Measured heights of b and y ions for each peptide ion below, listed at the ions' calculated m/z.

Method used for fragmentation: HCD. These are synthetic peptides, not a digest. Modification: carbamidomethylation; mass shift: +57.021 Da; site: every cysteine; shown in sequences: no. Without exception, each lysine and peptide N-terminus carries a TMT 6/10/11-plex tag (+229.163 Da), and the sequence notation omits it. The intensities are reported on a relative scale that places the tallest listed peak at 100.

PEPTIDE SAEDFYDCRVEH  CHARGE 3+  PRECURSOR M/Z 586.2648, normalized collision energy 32
156.0768/70 y1,
285.1194/6 y2,
317.2022/2 b1,
350.6634/50 y5^2+,
384.1878/2 y3,
388.2393/7 b2,
408.1769/7 y6^2+,
489.7085/10 y7^2+,
517.2819/15 b3,
540.2889/3 y4,
563.2427/26 y8^2+,
620.7562/2 y9^2+,
632.3089/100 b4,
687.3033/20 b9^2+,
700.3195/21 y5,
736.8375/12 b10^2+,
779.3773/39 b5,
801.3588/85 b11^2+,
815.3464/33 y6,
942.4406/4 b6,
978.4098/13 y7,
1057.4675/21 b7,
1125.4781/1 y8

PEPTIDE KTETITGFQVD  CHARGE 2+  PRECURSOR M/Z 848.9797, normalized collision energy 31
134.0448/5 y1,
233.1132/4 y2,
361.1718/4 y3,
516.3287/13 b5^2+,
566.8525/17 b6^2+,
587.4281/4 b1,
595.3633/36 b7^2+,
666.3093/1 y6,
668.8975/45 b8^2+,
688.4758/1 b2,
732.9268/100 b9^2+,
782.4610/22 b10^2+,
817.5184/4 b3,
918.5660/6 b4,
1031.6501/8 b5,
1132.6978/4 b6,
1189.7192/6 b7,
1336.7877/8 b8,
1464.8462/2 b9

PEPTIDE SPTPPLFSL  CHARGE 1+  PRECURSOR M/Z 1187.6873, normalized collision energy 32
317.2022/23 b1,
366.2024/2 y3,
414.2550/1 b2,
515.3027/46 b3,
576.3392/6 y5,
612.3555/2 b4,
673.3920/100 y6,
774.4396/1 y7,
822.4922/13 b6,
871.4924/9 y8,
969.5607/13 b7,
1056.5928/5 b8

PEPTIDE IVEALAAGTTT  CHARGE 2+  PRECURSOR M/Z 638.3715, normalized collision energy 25
120.0655/5 y1,
221.1132/51 y2,
322.1609/7 y3,
343.2543/6 b1,
379.1823/3 y4,
442.3227/3 b2,
450.2195/10 y5,
521.2566/5 y6,
571.3653/7 b3,
642.4024/32 b4,
755.4865/66 b5,
826.5236/100 b6,
897.5607/63 b7,
954.5822/51 b8,
1055.6299/36 b9

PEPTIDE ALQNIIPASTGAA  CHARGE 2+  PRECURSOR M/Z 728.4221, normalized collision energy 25
218.1135/1 y3,
319.1612/3 y4,
406.1932/3 y5,
542.3500/1 b3,
574.2831/45 y7,
656.3929/3 b4,
687.3672/3 y8,
769.4769/18 b5,
882.5610/100 b6,
1050.6509/6 b8,
1137.6830/3 b9

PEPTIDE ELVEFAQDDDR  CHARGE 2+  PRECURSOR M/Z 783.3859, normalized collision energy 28
175.1190/55 y1,
290.1459/100 y2,
359.2128/30 b1,
405.1729/39 y3,
472.2969/25 b2,
520.1998/6 y4,
571.3653/34 b3,
700.4079/37 b4,
719.2955/4 y6,
847.4763/21 b5,
866.3639/16 y7,
918.5134/20 b6,
995.4065/17 y8,
1046.5720/10 b7,
1094.4749/17 y9,
1161.5989/27 b8,
1207.5590/24 y10,
1276.6259/58 b9,
1391.6528/24 b10